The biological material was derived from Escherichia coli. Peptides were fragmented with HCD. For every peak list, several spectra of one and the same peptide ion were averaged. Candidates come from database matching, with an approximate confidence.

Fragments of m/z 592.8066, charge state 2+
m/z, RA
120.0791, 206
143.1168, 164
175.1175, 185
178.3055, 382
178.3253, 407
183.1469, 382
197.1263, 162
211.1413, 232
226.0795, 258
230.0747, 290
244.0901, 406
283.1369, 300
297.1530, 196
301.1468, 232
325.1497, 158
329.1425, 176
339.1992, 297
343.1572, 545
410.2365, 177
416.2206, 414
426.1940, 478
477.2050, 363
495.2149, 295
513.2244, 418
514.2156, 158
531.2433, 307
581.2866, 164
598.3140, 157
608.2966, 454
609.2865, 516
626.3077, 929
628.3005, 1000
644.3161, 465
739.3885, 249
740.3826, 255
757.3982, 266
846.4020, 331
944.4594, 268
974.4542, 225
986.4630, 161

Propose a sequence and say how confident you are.
PLQAFPN(+0.98)GSPR
How sure: secure

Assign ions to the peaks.
immonium F at 120.08, y1 at 175.12, a2 at 183.15, b2 at 211.14, b3 at 339.20, b4 at 410.24, y4 at 416.22, y5-NH3 at 514.22, y5 at 531.24, y6 at 628.30, y8 at 846.40, y9 at 974.45

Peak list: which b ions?
b2, b3 and b4.

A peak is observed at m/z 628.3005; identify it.
At m/z 628.3005: y6, corresponding to the last 6 residues (PNGSPR), charge 1+.